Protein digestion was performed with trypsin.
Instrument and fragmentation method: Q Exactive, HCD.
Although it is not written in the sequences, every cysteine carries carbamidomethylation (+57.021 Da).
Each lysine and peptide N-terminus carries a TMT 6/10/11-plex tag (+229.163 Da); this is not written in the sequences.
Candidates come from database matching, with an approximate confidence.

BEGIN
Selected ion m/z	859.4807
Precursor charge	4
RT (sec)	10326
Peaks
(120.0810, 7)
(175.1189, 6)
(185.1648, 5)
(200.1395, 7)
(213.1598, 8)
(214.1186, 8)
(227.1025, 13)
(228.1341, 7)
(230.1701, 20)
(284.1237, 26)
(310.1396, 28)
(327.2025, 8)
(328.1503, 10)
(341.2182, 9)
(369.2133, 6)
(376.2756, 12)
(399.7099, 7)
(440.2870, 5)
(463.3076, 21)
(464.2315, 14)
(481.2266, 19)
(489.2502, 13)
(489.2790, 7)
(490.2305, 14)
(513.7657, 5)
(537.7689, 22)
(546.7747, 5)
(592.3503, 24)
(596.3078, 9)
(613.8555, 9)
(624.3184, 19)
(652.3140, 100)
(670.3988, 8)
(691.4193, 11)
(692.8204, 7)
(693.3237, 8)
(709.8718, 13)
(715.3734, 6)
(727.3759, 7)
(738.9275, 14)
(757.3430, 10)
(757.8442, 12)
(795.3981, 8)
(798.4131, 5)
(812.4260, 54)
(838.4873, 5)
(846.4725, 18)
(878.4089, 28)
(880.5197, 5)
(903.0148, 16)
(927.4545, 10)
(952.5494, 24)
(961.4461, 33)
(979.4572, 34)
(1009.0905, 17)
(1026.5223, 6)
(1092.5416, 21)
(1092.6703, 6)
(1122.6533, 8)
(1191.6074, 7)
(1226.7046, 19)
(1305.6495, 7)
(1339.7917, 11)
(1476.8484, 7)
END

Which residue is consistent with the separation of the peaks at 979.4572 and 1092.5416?
The observed gap, 113.0844, agrees with the residue mass of leucine or isoleucine (L/I), 113.0841.

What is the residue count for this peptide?
Residues: 27.

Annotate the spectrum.
175.1189 (y1); 489.2790 (y4); 715.3734 (y6); 812.4260 (y7); 1226.7046 (y9); 613.8555 (y9++); 1339.7917 (y10); 670.3988 (y10++); 1476.8484 (y11); 738.9275 (y11++); 846.4725 (y13++); 903.0148 (y14++); 952.5494 (y15++); 1009.0905 (y16++); 1122.6533 (y18++); 489.2502 (b3); 652.3140 (b4); 878.4089 (b6); 979.4572 (b7); 1092.5416 (b8); 1191.6074 (b9); 1305.6495 (b10); 795.3981 (y7-NH3); 961.4461 (b7-H2O); 624.3184 (a4); 185.1648 (int LV-CO); 200.1395 (int NL-CO); 213.1598 (int LV); 214.1186 (int VN); 227.1025 (int PE); 228.1341 (int NL); 310.1396 (int PET-H2O); 327.2025 (int LVN); 328.1503 (int PET); 341.2182 (int NLI); 440.2870 (int LVNL); 230.1701 (tag ion)

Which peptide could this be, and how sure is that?
DSGYPETLVNLIVLSQHLGKPPEVTNR - confident

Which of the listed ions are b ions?
b3, b4, b6, b7, b8, b9 and b10.

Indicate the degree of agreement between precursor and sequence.
From the calculated m/z, 859.4817, an error of -1.1 ppm follows.

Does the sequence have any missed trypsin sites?
None.